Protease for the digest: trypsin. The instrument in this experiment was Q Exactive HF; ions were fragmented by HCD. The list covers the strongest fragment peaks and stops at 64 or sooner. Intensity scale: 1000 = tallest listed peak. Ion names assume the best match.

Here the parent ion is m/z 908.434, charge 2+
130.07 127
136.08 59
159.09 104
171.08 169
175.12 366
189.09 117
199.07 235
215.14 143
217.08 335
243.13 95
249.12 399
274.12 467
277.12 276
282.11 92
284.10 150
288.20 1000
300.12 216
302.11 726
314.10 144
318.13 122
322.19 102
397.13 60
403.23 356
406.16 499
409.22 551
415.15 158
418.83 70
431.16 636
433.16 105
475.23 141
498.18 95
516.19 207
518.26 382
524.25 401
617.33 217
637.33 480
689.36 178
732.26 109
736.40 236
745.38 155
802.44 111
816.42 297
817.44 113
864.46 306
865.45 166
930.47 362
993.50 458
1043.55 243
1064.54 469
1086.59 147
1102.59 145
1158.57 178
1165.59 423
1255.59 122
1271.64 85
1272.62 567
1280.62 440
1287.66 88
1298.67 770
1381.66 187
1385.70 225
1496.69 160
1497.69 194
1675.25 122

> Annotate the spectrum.
- y1 +R, 175.12
- y2 +L, 288.20
- y3 +D, 403.23
- y4 +N[Deamidated], 518.26
- y5 +V, 617.33
- y6 +Q, 745.38
- y7 +A, 816.42
- y8 +N, 930.47
- y9 +L, 1043.55
- y10 +D, 1158.57
- y11 +N, 1272.62
- y12 +I, 1385.70
- b2 +DW, 302.11
- b3 +E, 431.16
- y11-NH3, 1255.59
- b2-H2O, 284.10
- a2, 274.12
- Imm-W, 159.09

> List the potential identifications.
DWEINDLNAQVN[Deamidated]DLR (confidence 99%)

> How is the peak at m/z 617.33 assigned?
The peak at m/z 617.33 belongs to y5, i.e. the last 5 residues (VNDLR), charge 1+.